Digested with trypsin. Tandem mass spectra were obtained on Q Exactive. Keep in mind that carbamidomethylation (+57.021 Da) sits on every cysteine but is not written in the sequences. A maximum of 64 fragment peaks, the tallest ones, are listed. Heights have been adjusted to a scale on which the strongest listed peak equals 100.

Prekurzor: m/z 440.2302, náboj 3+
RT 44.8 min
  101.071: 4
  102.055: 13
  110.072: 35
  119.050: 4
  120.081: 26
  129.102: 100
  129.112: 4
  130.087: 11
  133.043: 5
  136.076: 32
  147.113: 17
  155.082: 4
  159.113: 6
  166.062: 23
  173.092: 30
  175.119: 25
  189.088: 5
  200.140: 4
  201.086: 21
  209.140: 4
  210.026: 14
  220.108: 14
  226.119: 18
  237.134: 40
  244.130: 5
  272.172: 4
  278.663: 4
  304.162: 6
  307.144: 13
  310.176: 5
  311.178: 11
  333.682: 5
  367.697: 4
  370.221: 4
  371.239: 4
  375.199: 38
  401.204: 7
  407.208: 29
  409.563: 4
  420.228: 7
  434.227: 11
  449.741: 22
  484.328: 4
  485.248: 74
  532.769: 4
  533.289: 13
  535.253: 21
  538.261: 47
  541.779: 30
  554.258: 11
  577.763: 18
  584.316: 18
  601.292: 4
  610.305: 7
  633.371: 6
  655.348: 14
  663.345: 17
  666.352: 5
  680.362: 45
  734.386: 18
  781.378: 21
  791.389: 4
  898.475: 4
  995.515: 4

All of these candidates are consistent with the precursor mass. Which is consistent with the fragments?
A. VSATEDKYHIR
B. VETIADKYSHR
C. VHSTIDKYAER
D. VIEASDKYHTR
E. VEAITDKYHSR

C, peptide VHSTIDKYAER. Per candidate, the matched b and y ions number 2 for A, 2 for B, 11 for C, 2 for D and 2 for E.

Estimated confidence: near certain, 99%
Interpreted peaks:
mz,ion
538.261,y4
237.134,b2
375.199,y3
110.072,imm. H
136.076,imm. Y
541.779,y9++
407.208,b4-H2O
175.119,y1
781.378,y6
102.055,imm. E
434.227,parent-H2O+++
610.305,y10++
304.162,y2
666.352,y5
333.682,y5++
129.112,imm. R
995.515,y8
209.140,a2
532.769,y9-H2O++
Looks chimeric with: RVNDVAKDICK, charge 3, m/z 439.90; its peaks: y1 147.113, y2 307.144, b3 370.221, y3 420.228, b4 485.248, y4 535.253, b5 584.316, b6 655.348, y5 663.345, y6 734.386, b8 898.475